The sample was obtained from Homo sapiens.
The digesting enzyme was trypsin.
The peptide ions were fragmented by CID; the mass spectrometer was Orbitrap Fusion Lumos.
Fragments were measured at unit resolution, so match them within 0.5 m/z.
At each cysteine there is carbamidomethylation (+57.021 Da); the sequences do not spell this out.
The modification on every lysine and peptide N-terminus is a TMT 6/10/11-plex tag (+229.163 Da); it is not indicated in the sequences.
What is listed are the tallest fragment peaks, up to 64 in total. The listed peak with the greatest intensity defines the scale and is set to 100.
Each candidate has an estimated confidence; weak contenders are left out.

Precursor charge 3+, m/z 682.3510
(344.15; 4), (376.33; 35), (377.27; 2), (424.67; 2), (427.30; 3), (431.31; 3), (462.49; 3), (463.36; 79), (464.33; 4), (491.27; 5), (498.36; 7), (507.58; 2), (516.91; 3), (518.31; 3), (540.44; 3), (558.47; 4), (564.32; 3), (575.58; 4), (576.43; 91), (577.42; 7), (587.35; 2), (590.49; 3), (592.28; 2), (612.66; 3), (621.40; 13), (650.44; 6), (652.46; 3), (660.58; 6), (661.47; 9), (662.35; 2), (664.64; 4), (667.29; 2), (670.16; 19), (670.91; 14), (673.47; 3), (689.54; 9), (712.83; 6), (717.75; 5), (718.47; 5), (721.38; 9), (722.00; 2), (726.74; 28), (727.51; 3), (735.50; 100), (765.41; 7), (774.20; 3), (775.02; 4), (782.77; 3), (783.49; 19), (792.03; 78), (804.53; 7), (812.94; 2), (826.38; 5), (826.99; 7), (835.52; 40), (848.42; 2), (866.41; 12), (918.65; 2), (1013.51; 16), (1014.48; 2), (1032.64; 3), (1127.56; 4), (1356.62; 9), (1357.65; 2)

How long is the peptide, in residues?
14 residues long.

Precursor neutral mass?
By the relation M = (m/z − 1.00728) × 3, M is 2044.031 Da.

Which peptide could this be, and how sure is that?
SNSCSTFNNDILSK [confident, 99%]

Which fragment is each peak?
376.33 [y1], 377.27 [y1 isotope], 431.31 [b2], 463.36 [y2], 464.33 [y2 isotope], 498.36 [b7-H2O++], 516.91 [y7++], 518.31 [b3], 558.47 [y3-H2O], 564.32 [b8++], 576.43 [y3], 577.42 [y3 isotope], 590.49 [y8++], 621.40 [b9++], 661.47 [b4-NH3], 662.35 [b4-NH3 isotope], 670.16 [b10-H2O++], 689.54 [y4], 726.74 [b11-H2O++ or b11-NH3++], 735.50 [b11++], 765.41 [b5], 792.03 [b12++], 804.53 [y5], 835.52 [b13++], 848.42 [b6-H2O], 866.41 [b6], 918.65 [y6], 1013.51 [b7], 1014.48 [b7 isotope], 1032.64 [y7], 1127.56 [b8], 1356.62 [b10], 1357.65 [b10 isotope]

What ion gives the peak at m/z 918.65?
Assignment for m/z 918.65: y6, i.e. the last 6 residues (NDILSK), charge 1+.